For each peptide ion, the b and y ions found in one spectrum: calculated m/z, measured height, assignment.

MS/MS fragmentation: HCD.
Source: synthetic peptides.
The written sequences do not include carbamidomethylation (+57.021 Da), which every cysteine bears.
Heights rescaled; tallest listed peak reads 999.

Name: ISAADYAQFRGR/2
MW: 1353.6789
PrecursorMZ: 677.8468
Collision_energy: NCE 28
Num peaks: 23
175.119 28 y1
201.123 39 b2
232.140 42 y2
272.160 27 b3
343.198 13 b4
367.706 15 y6(2+)
388.242 8 y3
449.238 999 y7(2+)
458.225 35 b5
506.752 27 y8(2+)
535.310 7 y4
542.270 16 y9(2+)
577.789 59 y10(2+)
621.305 86 y11(2+)
692.325 10 b7
734.406 26 y6
897.469 25 y7
1012.496 15 y8
1083.533 9 y9
1123.553 22 b10
1154.570 8 y10
1180.575 15 b11
1241.602 5 y11

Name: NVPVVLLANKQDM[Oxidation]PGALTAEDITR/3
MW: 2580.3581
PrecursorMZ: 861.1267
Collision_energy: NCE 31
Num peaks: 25
175.119 263 y1
214.119 252 b2
276.167 66 y2
311.171 129 b3
389.251 281 y3
504.278 139 y4
572.304 182 y11(2+)
633.320 166 y5
704.357 302 y6
805.405 736 y7
831.412 127 y15(2+)
888.433 117 y16(2+)
918.489 420 y8
923.952 199 y17(2+)
980.494 250 y18(2+)
989.526 161 y9
1037.036 195 y19(2+)
1046.548 237 y10
1086.570 207 y20(2+)
1143.600 999 y11
1153.607 204 b22(2+)
1184.631 276 y22(2+)
1290.636 162 y12
1405.663 158 y13
1533.721 96 y14

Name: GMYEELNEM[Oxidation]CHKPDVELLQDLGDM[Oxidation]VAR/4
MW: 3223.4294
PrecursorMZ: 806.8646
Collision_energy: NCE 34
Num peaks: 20
175.119 293 y1
189.069 92 b2
246.156 142 y2
345.224 110 y3
352.133 146 b3
389.200 80 y7(2+)
481.175 82 b4
492.260 231 y4
607.287 129 y5
610.218 97 b5
664.308 999 y6
688.348 24 y12(2+)
723.302 44 b6
777.392 264 y7
892.419 380 y8
989.903 144 b16(2+)
1020.478 153 y9
1046.445 132 b17(2+)
1102.987 55 b18(2+)
1224.529 76 b20(2+)